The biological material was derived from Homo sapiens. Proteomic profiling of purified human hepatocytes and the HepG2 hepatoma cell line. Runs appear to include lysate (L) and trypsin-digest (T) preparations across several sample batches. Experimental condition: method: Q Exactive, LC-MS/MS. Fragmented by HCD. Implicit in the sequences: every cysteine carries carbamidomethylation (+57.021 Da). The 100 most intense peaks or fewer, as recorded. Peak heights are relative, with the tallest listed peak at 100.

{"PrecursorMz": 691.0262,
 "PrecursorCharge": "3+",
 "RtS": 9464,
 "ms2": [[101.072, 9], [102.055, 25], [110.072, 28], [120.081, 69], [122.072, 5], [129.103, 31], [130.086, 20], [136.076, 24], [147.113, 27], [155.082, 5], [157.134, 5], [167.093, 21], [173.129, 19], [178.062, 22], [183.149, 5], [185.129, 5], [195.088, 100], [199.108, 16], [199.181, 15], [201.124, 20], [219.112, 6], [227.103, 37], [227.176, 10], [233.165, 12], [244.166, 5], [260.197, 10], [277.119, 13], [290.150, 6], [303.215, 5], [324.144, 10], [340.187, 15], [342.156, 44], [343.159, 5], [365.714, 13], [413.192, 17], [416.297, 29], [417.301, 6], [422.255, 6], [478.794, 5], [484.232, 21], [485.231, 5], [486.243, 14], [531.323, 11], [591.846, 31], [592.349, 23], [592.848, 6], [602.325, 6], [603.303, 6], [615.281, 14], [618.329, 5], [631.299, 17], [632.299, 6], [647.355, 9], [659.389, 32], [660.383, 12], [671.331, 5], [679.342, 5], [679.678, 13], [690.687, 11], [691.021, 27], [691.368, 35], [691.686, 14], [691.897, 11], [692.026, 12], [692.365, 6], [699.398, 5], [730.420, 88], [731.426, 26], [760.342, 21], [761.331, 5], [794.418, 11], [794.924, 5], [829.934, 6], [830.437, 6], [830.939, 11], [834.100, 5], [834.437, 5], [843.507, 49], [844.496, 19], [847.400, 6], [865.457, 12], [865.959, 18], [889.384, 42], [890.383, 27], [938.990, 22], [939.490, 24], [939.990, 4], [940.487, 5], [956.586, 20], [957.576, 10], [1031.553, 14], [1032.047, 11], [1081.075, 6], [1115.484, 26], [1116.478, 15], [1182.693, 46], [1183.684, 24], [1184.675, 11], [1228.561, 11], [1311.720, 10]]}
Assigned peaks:
y1 147.113
y2 303.215
y3 416.297
y4 531.323
y5 659.389
y6 730.420
y6++ 365.714
y7 843.507
y7++ 422.255
y8 956.586
y8++ 478.794
y10 1182.693
y10++ 591.846
y11 1311.720
y13++ 794.418
y14++ 829.934
y15++ 865.457
y16++ 938.990
b2 195.088
b3 342.156
b4 413.192
b5 484.232
b6 631.299
b7 760.342
b8 889.384
b10 1115.484
b11 1228.561
b12++ 671.331
y1-H2O 129.103
y1-NH3 130.086
y11-H2O++ 647.355
b3-H2O 324.144
a2 167.093
a6 603.303
precursor+++ 691.021
internal LA-CO 157.134
internal LA 185.129
internal EP-CO 199.108
internal LL-CO 199.181
internal FA 219.112
internal EP 227.103
internal LL 227.176
internal FE 277.119
internal FAA 290.150
internal PEL 340.187
Imm-Q 101.072
Imm-E 102.055
Imm-H 110.072
Imm-F 120.081
b3 13C 343.159
y3 13C 417.301
b5 13C 485.231
y10++ 13C 592.349
y10++ 13C2 592.848
b6 13C 632.299
y6 13C 731.426
y13++ 13C 794.924
y14++ 13C 830.437
y14++ 13C2 830.939
y15++ 13C 865.959
b8 13C 890.383
y16++ 13C 939.490
y16++ 13C2 939.990
y16++ 13C3 940.487
b10 13C 1116.478
Call: GHFAAFEEPELLAQDIRK 0.99
Mods: none | Theoretical neutral mass: 2070.0534 Da | Explained intensity: 76% | From protein: Epoxide hydrolase 1 (EPHX1, P07099) | Residues: 430-447 | Neutral mass: 2070.057 Da | Stretches of unproven order: G1-H2, P9-E10